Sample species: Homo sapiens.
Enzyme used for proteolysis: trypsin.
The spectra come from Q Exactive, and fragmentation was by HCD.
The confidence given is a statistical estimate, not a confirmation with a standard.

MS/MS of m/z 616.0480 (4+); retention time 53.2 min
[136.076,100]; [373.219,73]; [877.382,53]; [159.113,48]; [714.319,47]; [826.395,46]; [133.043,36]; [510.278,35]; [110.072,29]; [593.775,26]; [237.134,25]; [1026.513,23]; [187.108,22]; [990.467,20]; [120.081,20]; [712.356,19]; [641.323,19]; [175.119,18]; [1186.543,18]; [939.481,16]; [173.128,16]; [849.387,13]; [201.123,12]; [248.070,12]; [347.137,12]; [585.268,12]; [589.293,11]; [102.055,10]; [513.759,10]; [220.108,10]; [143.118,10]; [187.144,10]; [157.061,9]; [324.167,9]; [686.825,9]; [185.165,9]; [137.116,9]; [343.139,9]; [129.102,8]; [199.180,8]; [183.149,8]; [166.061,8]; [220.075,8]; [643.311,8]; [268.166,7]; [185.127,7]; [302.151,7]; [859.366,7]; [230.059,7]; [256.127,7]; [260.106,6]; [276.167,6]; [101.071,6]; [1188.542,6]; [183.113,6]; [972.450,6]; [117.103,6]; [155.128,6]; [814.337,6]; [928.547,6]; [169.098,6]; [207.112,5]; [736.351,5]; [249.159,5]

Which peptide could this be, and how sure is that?
VHSFGGEYLVSVC(cam)SINAMHPTR
Match probability: 99%

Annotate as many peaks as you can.
immonium E at 102.055 | immonium H at 110.072 | immonium F at 120.081 | immonium C(cam) at 133.043 | immonium Y at 136.076 | internal VS-CO at 159.113 | internal VS-H2O at 169.098 | internal SI-CO at 173.128 | y1 at 175.119 | internal SI-H2O at 183.113 | internal VS at 187.108 | internal SI at 201.123 | internal C(cam)S-CO at 220.075 | internal C(cam)S-H2O at 230.059 | b2 at 237.134 | internal C(cam)S at 248.070 | internal VC(cam) at 260.106 | y2 at 276.167 | b3 at 324.167 | internal SVC(cam) at 347.137 | y3 at 373.219 | y4 at 510.278 | y9 2+ at 513.759 | y10 2+ at 593.775 | y5 at 641.323 | y11 2+ at 643.311 | y12 2+ at 686.825 | y6 at 712.356 | b7 at 714.319 | y7 at 826.395 | a8 at 849.387 | b8-H2O at 859.366 | b8 at 877.382 | y8 at 939.481 | b9-H2O at 972.450 | b9 at 990.467 | y9 at 1026.513 | y10 at 1186.543

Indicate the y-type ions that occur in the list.
y1, y2, y3, y4, y5, y6, y7, y8, y9, y10, y11 and y12.

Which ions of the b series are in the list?
b2, b3, b7, b8 and b9.

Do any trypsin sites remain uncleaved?
None.